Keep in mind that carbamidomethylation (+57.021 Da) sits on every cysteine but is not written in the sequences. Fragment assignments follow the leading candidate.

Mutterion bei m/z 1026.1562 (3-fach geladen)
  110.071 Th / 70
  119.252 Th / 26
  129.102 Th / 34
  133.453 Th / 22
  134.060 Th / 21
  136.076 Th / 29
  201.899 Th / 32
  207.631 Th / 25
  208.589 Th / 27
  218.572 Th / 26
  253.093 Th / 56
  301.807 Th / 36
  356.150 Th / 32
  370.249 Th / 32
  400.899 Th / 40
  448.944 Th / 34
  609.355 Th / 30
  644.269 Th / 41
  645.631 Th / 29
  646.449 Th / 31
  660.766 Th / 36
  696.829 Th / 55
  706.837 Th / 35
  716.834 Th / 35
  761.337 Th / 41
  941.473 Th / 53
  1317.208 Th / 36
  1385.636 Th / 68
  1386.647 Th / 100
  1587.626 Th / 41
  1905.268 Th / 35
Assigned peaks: 1385.636 is y11 | 253.093 is b2 +HD | 644.269 is b5 +YEV | 941.473 is b8 +LLA | 696.829 is b12^2+ | 129.102 is y1-18 | 761.337 is internal PEEYEL | 110.071 is H immonium | 136.076 is Y immonium | 1386.647 is y11 isotope
Likeliest peptide: HDYEVLLAHANEWLPEEYELVDYTK [0.60]
Observed mass: 3075.447 Da

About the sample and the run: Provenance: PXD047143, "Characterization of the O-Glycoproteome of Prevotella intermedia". This one is from Prevotella intermedia ATCC 25611 = DSM 20706. Conditions of this sample: strain: ATCC 25611. Protein cleavage by trypsin. The peptides were measured on Orbitrap Fusion Lumos.